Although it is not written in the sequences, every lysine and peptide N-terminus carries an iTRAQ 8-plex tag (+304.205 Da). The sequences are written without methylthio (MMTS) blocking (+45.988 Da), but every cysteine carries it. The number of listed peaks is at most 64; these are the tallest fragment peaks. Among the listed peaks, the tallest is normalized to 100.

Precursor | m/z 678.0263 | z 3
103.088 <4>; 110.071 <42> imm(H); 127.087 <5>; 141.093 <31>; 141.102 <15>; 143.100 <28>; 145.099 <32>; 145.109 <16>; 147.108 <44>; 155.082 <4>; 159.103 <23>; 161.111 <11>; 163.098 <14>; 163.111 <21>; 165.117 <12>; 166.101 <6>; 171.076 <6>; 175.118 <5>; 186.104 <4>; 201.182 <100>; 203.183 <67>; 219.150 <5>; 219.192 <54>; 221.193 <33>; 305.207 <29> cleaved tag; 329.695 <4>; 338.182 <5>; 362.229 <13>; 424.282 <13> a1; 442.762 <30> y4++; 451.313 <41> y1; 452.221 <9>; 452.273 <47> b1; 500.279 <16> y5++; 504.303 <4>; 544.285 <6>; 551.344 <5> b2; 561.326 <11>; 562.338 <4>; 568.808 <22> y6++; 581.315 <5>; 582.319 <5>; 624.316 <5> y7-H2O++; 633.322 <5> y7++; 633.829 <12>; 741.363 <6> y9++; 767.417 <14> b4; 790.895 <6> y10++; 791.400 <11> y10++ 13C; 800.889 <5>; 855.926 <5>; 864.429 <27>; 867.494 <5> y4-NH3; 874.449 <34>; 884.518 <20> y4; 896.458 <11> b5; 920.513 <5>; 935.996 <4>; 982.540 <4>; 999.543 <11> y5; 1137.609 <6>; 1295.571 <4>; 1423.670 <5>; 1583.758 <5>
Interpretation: FVTDEHN[+0.9840]NYRK
Probability: 99%
Also possible: n/a
Elemental formula: C76[13C]14H138N24[15N]2O27; Theoretical neutral mass: 2031.0635 Da; Backbone bonds with an ion: 7 of 10; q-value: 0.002; Species: Trichinella pseudospiralis; Precursor neutral mass: 2031.057 Da; Order not shown by the fragments: T3-D4, N8-R10

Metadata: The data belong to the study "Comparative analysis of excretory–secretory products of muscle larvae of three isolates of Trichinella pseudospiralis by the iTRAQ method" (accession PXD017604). The sample originates from Trichinella pseudospiralis. Conditions of this sample: material: excretory-secretory products of muscle larvae; time: muscle larva stage; isolates mixed: USA, Australia, Russia (2 channels each). The proteins were cleaved with trypsin. Measurements were performed with Q Exactive as the instrument.